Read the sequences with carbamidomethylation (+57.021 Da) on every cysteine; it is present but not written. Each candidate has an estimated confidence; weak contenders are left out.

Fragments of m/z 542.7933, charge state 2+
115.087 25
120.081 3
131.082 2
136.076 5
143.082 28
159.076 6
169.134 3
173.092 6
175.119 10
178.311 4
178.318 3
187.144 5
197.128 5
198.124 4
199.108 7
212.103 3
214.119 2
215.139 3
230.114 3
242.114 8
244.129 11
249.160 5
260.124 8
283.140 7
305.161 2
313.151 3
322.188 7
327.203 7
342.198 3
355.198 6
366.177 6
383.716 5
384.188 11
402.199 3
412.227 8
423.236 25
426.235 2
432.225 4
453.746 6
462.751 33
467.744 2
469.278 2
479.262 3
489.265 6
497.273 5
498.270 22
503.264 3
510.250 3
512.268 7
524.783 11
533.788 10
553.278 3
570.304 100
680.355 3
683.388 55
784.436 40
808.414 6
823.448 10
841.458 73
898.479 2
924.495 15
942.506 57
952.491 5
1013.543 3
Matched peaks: 175.12 [y1], 322.19 [y2], 423.24 [y3], 570.30 [y4], 683.39 [y5], 342.20 [y5^2], 784.44 [y6], 841.46 [y7], 942.51 [y8], 1013.54 [y9], 143.08 [b2], 244.13 [b3], 402.20 [b5], 305.16 [y2-17], 553.28 [y4-17], 383.72 [y6-18^2], 823.45 [y7-18], 412.23 [y7-18^2], 924.50 [y8-18], 462.75 [y8-18^2], 498.27 [y9-18^2], 283.14 [b4-18], 384.19 [b5-18], 497.27 [b6-18], 115.09 [a2], 533.79 [p-18^2], 131.08 [internal TG-28], 159.08 [internal TG], 173.09 [internal AT], 187.14 [internal TI-28], 197.13 [internal TI-18], 212.10 [internal ATG-18], 215.14 [internal TI], 230.11 [internal ATG], 242.11 [internal TGT-18], 260.12 [internal TGT], 120.08 [imm(F)]
First choice: AATGTIFTFR (0.99)
Modified residues: none; Chemical formula: C50H77N13O14; Explained intensity: 84%; Bonds covered: 9 of 9; Protein match: Plasma serine protease inhibitor (SERPINA5, P05154); Location: 364-373; Taxon: Homo sapiens; Precursor neutral mass: 1083.572 Da; Cleavage: one end was not made by the enzyme; Order not fixed by the main ion series: none

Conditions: The origin of the sample is Homo sapiens. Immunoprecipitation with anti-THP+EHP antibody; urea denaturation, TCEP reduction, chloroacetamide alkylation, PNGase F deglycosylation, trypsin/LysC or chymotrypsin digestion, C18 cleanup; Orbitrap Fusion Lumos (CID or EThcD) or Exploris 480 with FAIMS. Sample details: method: Orbitrap Fusion Lumos, trypsin digest, EThcD. Digested with trypsin. Precursor fragmentation: HCD.